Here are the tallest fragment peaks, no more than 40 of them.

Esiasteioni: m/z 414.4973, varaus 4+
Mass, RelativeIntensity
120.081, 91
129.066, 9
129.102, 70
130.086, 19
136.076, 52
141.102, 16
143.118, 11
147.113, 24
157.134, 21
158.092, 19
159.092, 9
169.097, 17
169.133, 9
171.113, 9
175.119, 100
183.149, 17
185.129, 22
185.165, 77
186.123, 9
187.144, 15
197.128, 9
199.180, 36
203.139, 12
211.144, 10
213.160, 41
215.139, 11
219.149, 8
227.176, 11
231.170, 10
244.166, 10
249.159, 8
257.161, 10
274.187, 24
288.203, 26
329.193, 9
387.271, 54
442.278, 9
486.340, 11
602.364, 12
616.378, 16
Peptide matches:
1. KYDKPIPAQQVIVR - 0.90
Elemental formula: C76H127N21O20
Monoisotopic mass: 1653.9566 Da
Explained intensity: 30%
Bond coverage: 4 of 13
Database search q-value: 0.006
Neutral mass: 1653.960 Da
Order not shown by the fragments: K1-Q10
Ions assigned:
| m/z | ion |
|---|---|
| 175.119 | y1 |
| 387.271 | y3 |
| 136.076 | imm. Y |
| 274.187 | y2 |
| 158.092 | y1-NH3 |
| 616.378 | y11-NH3++ |
| 486.340 | y4 |
| 257.161 | y2-NH3 |

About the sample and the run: Long-term metaproteomics, resolved with metagenomes, was combined with ex situ kinetic tests to study the ecophysiology of a nitrous oxide (N2O)-emitting wastewater treatment plant community across seasons. The aim was to find the environmental and operational triggers of nitrification imbalance that lead to N2O emissions. Runs are activated sludge biomass samples collected over time. Recorded for this sample: organism: wastewater treatment plant microbial community; extract: total protein, tryptic peptides. Cleaved with trypsin. Note that the data were acquired on Q Exactive Plus with HCD fragmentation.